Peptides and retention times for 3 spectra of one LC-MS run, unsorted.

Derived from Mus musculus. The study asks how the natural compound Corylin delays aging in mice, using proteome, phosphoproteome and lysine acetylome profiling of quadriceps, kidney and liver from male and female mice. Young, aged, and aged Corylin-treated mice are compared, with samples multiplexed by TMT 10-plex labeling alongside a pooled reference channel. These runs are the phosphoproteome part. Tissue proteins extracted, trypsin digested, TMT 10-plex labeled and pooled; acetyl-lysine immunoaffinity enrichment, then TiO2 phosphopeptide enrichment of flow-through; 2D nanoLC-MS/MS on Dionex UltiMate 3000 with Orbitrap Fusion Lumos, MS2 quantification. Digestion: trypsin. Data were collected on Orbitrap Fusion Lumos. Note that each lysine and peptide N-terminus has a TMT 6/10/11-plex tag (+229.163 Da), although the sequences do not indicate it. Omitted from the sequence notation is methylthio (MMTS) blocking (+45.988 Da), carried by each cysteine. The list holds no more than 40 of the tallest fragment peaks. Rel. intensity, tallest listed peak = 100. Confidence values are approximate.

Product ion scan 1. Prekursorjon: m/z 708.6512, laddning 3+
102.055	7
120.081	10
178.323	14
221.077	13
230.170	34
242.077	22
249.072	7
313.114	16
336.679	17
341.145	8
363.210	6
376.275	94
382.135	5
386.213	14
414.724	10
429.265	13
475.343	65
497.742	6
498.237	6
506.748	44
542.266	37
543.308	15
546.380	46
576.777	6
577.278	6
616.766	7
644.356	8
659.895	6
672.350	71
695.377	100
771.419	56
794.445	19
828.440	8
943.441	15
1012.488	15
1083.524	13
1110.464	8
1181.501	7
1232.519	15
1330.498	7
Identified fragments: y1 +K = 376.275, y2 +V = 475.343, y3 +A = 546.380, y4 +C = 695.377, y5 +V = 794.445, y6 +C = 943.441, b2 +AQ = 429.265, b3 +N = 543.308, b4 +E = 672.350, b5 +V = 771.419, b6 +G = 828.440, b8 +S(ph)D = 1110.464, b9 +A = 1181.501, b10 +C = 1330.498, b8-H3PO4 = 1012.488, b9-H3PO4 = 1083.524, b10-H3PO4 = 1232.519, a4 = 644.356, int. CV-CO = 221.077, int. CV = 249.072, Imm-E = 102.055, whole tag = 230.170
Rank 1: AQNEVGS(ph)DACVCAVK
Certainty: 99%
Not ruled out: none
Recorded at 62.9 min

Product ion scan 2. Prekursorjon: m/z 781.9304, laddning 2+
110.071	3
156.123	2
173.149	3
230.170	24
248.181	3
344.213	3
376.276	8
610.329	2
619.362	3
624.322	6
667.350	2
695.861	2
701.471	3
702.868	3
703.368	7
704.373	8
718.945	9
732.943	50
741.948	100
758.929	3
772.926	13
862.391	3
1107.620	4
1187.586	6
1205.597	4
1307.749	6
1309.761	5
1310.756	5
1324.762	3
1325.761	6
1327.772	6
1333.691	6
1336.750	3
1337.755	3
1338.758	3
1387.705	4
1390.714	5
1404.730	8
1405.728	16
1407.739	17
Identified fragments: y1 +K = 376.276, y4 +GGE = 619.362, y5 +Y(ph) = 862.391, y6 2+ +K = 610.329, b1 +N = 344.213, b2 +K = 701.471, b6 = 1187.586, parent-H3PO4 2+ = 732.943, parent-H2O 2+ = 772.926, whole tag = 230.170
Rank 1: NKY(ph)GGEK
Certainty: 99%
Not ruled out: none
Recorded at 18.9 min

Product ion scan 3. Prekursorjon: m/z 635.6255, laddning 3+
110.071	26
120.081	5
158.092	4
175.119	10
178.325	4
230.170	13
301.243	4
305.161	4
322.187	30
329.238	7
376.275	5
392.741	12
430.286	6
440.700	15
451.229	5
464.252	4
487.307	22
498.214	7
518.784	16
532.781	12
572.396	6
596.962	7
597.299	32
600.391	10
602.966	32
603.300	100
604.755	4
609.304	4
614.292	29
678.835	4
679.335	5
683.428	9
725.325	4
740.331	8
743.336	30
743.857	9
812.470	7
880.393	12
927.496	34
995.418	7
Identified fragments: y1 +R = 175.119, y2 +F = 322.187, y3 +E = 451.229, y4 +Y = 614.292, y5 +E = 743.336, y6 +H = 880.393, y6 2+ = 440.700, y7 +D = 995.418, y7 2+ = 498.214, b1 +V = 329.238, b2 +T = 430.286, b3 +G = 487.307, b4 +L = 600.391, y1-NH3 = 158.092, y2-NH3 = 305.161, y5-H2O = 725.325, b5-H3PO4 = 683.428, b6-H3PO4 = 812.470, b7-H3PO4 = 927.496, b8-H3PO4 2+ = 532.781, b9-H3PO4 2+ = 597.299, b10-H3PO4 2+ = 678.835, a1 = 301.243, a4 = 572.396, parent-H3PO4 3+ = 602.966, Imm-H = 110.071, Imm-F = 120.081, whole tag = 230.170, b10-H3PO4 2+ isotope = 679.335
Rank 1: VTGLT(ph)EDHEYEFR
Certainty: 99%
Not ruled out: none
Recorded at 50.2 min